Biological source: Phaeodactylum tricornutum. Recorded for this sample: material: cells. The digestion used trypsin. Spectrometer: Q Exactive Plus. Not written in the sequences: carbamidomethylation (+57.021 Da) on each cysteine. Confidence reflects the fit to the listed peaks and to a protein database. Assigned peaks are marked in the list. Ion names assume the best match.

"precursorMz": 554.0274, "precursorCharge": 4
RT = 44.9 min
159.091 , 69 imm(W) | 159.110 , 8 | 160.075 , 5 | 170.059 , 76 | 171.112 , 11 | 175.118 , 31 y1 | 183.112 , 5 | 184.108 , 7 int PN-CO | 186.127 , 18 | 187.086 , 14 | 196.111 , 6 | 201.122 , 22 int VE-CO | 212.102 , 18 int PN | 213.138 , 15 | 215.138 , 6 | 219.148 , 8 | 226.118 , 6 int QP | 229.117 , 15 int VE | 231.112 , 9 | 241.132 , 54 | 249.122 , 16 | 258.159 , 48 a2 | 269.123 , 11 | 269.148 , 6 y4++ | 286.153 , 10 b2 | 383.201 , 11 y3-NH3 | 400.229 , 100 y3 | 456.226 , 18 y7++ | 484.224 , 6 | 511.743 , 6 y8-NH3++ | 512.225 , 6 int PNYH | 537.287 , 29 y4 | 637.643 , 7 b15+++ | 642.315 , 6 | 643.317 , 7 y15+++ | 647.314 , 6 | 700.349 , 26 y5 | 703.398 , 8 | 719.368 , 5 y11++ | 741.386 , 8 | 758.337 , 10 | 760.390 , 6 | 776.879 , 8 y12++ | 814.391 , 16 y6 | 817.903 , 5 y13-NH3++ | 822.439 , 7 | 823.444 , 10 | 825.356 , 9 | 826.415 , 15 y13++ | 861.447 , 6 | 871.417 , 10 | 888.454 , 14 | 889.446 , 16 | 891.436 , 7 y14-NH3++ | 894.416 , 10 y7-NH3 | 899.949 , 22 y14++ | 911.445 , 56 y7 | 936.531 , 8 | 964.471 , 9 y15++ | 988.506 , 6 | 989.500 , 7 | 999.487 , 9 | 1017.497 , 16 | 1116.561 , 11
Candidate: WVEFVDRELQPNYHPQR - almost certain, 99%
Formula: C101H145N29O28 | Share of listed intensity explained: 58% | Cleavages seen: 12 of 16 | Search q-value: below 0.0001 | From protein: Uncharacterized protein (PTTT1_LOCUS6283, A0A8J9X0Y9) | Protein positions: 248-264 | Order not fixed by the main ion series: W1-V2, R7-Q10